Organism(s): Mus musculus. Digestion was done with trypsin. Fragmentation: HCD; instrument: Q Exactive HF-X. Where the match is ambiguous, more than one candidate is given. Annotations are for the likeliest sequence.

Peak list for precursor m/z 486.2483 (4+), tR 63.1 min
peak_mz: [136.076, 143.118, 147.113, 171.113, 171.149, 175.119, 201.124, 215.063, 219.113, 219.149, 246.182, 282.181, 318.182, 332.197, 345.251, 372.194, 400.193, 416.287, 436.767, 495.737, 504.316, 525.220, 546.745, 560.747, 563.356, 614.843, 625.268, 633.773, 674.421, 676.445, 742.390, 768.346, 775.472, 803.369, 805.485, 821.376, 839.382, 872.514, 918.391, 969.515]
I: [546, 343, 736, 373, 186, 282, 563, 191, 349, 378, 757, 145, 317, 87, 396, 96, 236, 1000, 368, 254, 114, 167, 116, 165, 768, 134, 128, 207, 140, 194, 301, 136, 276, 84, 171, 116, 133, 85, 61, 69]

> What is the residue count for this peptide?
It contains 16 residues.

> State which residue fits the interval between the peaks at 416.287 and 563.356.
Observed difference: 147.069. Matching residue: phenylalanine (F). Residue mass: 147.068.

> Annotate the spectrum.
[(147.113, "y1"), (246.182, "y2"), (345.251, "y3"), (416.287, "y4"), (563.356, "y5"), (282.181, "y5 2+"), (676.445, "y6"), (805.485, "y7"), (821.376, "b6"), (633.773, "b10 2+"), (803.369, "b6-H2O"), (918.391, "b7-NH3"), (525.220, "b8-NH3 2+"), (560.747, "b9-NH3 2+"), (625.268, "b10-NH3 2+"), (143.118, "int AV-CO"), (171.113, "int AV"), (219.113, "int FA"), (318.182, "int FAV"), (332.197, "int LFA"), (136.076, "immonium Y")]

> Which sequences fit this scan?
EREKYDNMAELFAVVK
Probability: 0.99
Next best: -

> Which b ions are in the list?
b6 and b10.

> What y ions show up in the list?
y1, y2, y3, y4, y5, y6 and y7.

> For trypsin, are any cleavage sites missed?
The enzyme failed to cut after R2 and K4, giving a count of 2.

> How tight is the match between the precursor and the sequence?
Since the calculated m/z is 486.2489, the error works out to -1.3 ppm.